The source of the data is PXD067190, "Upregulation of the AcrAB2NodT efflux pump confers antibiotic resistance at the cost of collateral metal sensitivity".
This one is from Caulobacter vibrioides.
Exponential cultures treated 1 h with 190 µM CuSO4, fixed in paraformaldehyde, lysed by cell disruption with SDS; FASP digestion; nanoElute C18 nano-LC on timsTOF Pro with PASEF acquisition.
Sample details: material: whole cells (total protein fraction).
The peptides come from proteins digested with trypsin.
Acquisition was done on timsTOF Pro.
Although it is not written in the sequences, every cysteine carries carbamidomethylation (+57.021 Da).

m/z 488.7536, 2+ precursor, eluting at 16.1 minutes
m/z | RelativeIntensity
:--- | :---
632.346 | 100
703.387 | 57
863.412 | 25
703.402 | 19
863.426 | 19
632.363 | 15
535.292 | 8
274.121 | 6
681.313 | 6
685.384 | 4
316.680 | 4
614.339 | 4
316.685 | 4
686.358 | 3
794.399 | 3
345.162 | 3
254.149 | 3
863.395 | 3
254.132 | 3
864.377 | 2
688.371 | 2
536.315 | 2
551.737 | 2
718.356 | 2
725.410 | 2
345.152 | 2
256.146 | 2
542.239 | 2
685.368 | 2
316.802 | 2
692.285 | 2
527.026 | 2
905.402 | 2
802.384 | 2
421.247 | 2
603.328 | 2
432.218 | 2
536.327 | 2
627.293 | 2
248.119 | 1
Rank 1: LCAPGGVFR (0.50) / ICAPGGVFR (0.50)
Fragment ions, taking the likeliest candidate: 632.346 y6, 703.387 y7, 863.412 y8, 535.292 y5, 274.121 b2, 316.680 y6 2+, 686.358 y7-NH3, 345.162 b3, 802.384 b8, 432.218 y8 2+